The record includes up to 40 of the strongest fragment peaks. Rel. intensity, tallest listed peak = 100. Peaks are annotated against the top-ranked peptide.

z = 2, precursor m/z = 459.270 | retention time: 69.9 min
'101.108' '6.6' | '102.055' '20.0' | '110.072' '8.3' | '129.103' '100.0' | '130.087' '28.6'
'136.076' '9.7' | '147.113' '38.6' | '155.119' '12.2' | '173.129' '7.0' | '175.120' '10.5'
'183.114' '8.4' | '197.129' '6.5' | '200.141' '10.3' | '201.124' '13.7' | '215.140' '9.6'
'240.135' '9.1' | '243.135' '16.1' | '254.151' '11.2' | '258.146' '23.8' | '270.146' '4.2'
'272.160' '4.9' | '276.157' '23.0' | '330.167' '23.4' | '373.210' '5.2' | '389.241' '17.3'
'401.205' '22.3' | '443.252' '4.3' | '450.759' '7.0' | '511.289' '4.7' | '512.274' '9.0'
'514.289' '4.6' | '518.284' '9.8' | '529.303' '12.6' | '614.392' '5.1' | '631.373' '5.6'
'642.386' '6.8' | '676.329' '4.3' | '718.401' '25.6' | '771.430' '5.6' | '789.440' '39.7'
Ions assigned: [(101.108, "a1"), (102.055, "imm E"), (129.103, "y1-H2O"), (130.087, "y1-NH3"), (147.113, "y1"), (173.129, "int(SL-CO)"), (183.114, "b2-NH3"), (200.141, "b2"), (201.124, "int(SL)"), (215.140, "int(LE-CO)"), (243.135, "int(LE)"), (254.151, "int(ASL-H2O)"), (258.146, "y2-H2O"), (270.146, "b3-NH3"), (272.160, "int(ASL)"), (276.157, "y2"), (330.167, "int(SLE)"), (389.241, "y3"), (401.205, "int(ASLE)"), (443.252, "int(SLEI)"), (450.759, "precursor-NH3^2"), (511.289, "b5-H2O"), (512.274, "b5-NH3"), (518.284, "y4"), (529.303, "b5"), (614.392, "a6"), (631.373, "y5"), (642.386, "b6"), (718.401, "y6"), (771.430, "b7"), (789.440, "y7")]
First choice: KASLEIEK - probable
Mods: none; Chemical formula: C40H72N10O14; Theoretical neutral mass: 916.5229 Da; Intensity explained: 88%; Bond coverage: 7 of 7; Measured neutral mass: 916.525 Da; Stretches of unproven order: none

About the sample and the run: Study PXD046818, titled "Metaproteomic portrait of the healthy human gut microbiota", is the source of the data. Recorded for this sample: organism: human gut metagenome; material: feces; clinical group: healthy. Digestion: trypsin. MS instrument: orbitrap | fragmentation: HCD.